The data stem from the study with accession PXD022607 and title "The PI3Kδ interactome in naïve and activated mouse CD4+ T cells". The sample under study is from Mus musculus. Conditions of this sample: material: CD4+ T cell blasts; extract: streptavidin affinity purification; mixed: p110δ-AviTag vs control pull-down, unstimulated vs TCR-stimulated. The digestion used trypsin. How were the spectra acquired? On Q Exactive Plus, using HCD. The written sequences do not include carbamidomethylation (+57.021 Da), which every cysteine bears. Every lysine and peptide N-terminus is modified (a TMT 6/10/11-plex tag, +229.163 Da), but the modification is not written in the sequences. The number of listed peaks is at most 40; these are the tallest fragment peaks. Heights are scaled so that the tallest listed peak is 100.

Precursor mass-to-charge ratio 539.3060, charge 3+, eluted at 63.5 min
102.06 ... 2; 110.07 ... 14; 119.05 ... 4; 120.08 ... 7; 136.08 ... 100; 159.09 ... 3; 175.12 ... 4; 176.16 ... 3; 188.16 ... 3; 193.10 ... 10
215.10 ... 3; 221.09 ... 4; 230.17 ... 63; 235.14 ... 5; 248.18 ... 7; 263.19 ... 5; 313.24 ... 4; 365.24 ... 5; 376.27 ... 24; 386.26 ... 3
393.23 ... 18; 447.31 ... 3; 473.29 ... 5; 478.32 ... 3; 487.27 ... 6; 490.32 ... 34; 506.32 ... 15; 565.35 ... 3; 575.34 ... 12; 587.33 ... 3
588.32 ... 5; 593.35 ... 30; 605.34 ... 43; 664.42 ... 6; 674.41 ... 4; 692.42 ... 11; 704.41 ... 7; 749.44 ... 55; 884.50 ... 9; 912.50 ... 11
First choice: YISVGYVDNK
Assignment confidence: 0.99
Modified residues: only the fixed ones; Formula: C69[13C]8H120N14[15N]2O21; Calculated monoisotopic mass: 1614.9023 Da; Bond coverage: 9 of 9; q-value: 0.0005; Observed mass: 1614.896 Da
Matched peaks:
136.08 immonium Y
193.10 internal-GY-CO
215.10 internal-VD
221.09 internal-GY
230.17 whole tag
365.24 a_1
376.27 y_1
393.23 b_1
473.29 y_2-NH3
478.32 a_2
490.32 y_2
506.32 b_2
565.35 a_3
575.34 b_3-H2O
587.33 y_3-H2O
588.32 y_3-NH3
593.35 b_3
605.34 y_3
664.42 a_4
674.41 b_4-H2O
692.42 b_4
704.41 y_4
749.44 b_5
884.50 a_6
912.50 b_6